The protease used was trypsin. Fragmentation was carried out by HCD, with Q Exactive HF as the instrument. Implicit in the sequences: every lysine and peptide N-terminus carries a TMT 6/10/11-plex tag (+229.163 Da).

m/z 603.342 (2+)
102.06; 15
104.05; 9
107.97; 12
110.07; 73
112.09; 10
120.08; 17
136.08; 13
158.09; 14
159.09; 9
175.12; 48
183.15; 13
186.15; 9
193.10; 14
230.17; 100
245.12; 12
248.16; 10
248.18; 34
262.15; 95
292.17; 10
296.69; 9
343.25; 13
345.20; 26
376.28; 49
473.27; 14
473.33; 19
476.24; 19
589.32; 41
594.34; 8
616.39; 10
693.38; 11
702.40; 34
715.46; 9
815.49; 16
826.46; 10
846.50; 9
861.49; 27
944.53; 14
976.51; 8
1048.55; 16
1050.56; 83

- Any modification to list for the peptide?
  Modifications to report: none.

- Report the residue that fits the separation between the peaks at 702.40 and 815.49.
  Taking the difference yields 113.09, in agreement with leucine or isoleucine (L/I), residue mass 113.08.

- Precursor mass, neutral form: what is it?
  The m/z less the proton mass (1.00728), all multiplied by 2, is 1204.669 Da.

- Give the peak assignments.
  102.06 imm(E); 104.05 imm(M); 112.09 imm(R-NH3); 158.09 y1-NH3; 175.12 y1; 230.17 whole tag; 245.12 y2-NH3; 262.15 y2; 345.20 b1; 476.24 b2; 589.32 b3; 594.34 prec-H2O^2; 702.40 b4; 815.49 b5; 861.49 y7; 944.53 b6

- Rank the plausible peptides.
  - DMLILESR	0.99

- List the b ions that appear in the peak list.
  b1, b2, b3, b4, b5 and b6.

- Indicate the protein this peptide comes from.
  Hemocyanin subunit 6 (K4EJG5), residues 323 to 330.

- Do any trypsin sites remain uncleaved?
  No missed sites.